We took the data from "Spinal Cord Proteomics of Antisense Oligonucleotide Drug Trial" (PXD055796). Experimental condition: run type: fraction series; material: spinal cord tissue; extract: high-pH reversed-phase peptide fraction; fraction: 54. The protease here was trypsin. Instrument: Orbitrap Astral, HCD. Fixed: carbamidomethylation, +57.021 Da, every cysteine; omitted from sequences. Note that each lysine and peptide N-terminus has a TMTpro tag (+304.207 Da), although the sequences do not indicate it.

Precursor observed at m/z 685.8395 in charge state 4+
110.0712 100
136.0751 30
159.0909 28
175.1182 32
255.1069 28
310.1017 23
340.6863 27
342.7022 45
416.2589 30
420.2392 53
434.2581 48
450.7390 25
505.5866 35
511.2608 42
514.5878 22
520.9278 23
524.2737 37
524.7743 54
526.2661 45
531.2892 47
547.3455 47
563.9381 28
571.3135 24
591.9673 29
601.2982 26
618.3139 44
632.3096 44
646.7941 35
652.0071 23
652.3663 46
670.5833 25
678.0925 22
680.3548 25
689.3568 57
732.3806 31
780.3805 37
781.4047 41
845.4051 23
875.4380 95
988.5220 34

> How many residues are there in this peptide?
It has 20 residues.

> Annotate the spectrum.
mz,ion
110.0712,imm H
875.4380,y7
689.3568,y6
434.2581,b1
531.2892,y4
547.3455,b2
342.7022,b3²⁺
618.3139,y5
632.3096,b8²⁺
524.2737,b6²⁺
988.5220,y8
175.1182,y1
416.2589,y3
159.0909,imm W
601.2982,y5-NH3
450.7390,b5²⁺

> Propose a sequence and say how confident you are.
ELHSEFSEVM(ox)NEIWASDQIR, fairly high